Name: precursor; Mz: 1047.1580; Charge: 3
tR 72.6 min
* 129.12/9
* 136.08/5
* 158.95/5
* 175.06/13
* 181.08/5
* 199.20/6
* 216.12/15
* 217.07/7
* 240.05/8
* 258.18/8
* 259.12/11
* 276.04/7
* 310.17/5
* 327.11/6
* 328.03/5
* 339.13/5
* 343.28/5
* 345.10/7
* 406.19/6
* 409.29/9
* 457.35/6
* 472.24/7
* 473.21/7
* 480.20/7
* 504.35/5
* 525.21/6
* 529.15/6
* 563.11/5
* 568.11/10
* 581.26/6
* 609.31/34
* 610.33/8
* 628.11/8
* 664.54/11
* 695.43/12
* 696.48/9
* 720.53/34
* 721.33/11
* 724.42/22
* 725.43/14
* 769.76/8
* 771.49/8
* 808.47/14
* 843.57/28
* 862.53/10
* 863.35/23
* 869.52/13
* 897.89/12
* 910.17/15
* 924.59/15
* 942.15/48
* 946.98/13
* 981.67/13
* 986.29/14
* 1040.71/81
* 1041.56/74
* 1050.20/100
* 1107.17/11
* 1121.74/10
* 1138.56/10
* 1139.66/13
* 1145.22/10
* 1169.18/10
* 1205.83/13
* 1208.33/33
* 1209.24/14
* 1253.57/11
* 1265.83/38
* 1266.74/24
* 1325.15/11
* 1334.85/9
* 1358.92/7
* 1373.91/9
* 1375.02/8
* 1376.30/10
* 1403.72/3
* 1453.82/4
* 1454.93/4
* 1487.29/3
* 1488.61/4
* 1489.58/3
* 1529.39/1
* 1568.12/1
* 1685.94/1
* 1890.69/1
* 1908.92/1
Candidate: LSDRLGSPVDGLQDMDRDDLTDDSVFTR isolated at M+1 (prob. 0.75) / LSDRLGSPVDGLQ[+0.9840]DMDRDDLTDDSVFTR (prob. 0.10)
A deamidated peptide is hard to tell from a heavier isotope of the unmodified one.
Observed mass: 3138.452 Da (M+1 peak)
Annotation, taking the likeliest candidate:
m/z 175.06: y1
m/z 276.04: y2
m/z 609.31: y5
m/z 724.42: y6
m/z 720.53: y12^2
m/z 1685.94: y14
m/z 843.57: y14^2
m/z 1050.20: y18^2
m/z 1205.83: y21^2
m/z 942.15: y25^3
m/z 472.24: b4
m/z 1453.82: b14
m/z 986.29: b18^2
m/z 1208.33: b22^2
m/z 1265.83: b23^2
m/z 1358.92: b25^2
m/z 258.18: y2-18
m/z 259.12: y2-17
m/z 406.19: y3-17
m/z 504.35: y4-18
m/z 1325.15: y24-18^2
m/z 808.47: b8-18
m/z 610.33: y5 13C
m/z 725.43: y6 13C
m/z 1454.93: b14 13C

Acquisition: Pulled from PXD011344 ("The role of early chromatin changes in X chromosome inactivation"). Derived from Mus musculus. Experimental condition: strain: TX1072 female embryonic stem cell line or derived clone; material: embryonic stem cell nuclear extract; extract: anti-FLAG immunoprecipitation, on-bead digest. Proteolytic enzyme: trypsin. For these measurements the instrument was Orbitrap Fusion and fragmentation was done by HCD. Low-resolution MS/MS; allow 0.5 m/z on fragment masses.